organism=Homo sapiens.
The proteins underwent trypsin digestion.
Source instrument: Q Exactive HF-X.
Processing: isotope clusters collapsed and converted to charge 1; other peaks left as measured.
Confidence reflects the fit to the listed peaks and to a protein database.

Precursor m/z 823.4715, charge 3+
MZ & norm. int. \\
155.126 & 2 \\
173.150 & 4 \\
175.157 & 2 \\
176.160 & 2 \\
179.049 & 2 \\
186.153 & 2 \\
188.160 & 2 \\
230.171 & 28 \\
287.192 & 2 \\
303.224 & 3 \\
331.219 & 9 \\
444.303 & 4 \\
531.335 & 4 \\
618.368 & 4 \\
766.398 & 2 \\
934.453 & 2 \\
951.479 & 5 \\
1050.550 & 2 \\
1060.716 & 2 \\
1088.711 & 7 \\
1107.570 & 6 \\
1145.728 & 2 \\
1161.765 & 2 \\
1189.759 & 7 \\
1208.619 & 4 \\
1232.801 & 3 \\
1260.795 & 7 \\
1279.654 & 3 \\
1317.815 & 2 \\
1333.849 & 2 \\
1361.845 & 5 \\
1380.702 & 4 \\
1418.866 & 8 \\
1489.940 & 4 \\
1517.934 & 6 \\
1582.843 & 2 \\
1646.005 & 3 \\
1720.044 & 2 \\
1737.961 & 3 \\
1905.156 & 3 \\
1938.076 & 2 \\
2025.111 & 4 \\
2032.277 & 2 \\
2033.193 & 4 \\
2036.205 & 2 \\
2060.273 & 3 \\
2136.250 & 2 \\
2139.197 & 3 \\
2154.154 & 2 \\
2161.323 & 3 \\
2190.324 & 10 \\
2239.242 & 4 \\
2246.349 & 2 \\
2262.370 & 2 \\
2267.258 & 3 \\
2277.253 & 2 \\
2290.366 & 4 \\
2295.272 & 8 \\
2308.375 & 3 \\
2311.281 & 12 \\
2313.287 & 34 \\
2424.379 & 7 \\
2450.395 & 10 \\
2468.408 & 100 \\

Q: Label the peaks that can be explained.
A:
- y1 +C[+57.0215], 179.049
- y4 +K[+229.1629]ET, 766.398
- y6 +QG, 951.479
- y7 +V, 1050.550
- y8 +G, 1107.570
- y9 +T, 1208.619
- y10 +A, 1279.654
- y11 +T, 1380.702
- y12 +K[+229.1629], 1737.961
- y14 +SI, 1938.076
- y15 +S, 2025.111
- b1 +[+229.1629]-T, 331.219
- b2 +L, 444.303
- b3 +S, 531.335
- b4 +S, 618.368
- b6 +IK[+229.1629], 1088.711
- b7 +T, 1189.759
- b8 +A, 1260.795
- b9 +T, 1361.845
- b10 +G, 1418.866
- b11 +V, 1517.934
- b12 +Q, 1646.005
- b14 +GK[+229.1629], 2060.273
- b16 +ET, 2290.366
- y6-NH3, 934.453
- a1, 303.224
- a6, 1060.716
- a7, 1161.765
- a8, 1232.801
- a9, 1333.849
- a11, 1489.940
- a14, 2032.277
- a16, 2262.370
- precursor, 2468.408
- intact tag, 230.171

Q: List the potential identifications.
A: [+229.1629]-TLSSIK[+229.1629]TATGVQGK[+229.1629]ETC[+57.0215]
Conf.: firm

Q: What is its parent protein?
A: Rab GTPase-activating protein 1 (RABGAP1, Q9Y3P9), residues 1053 to 1069.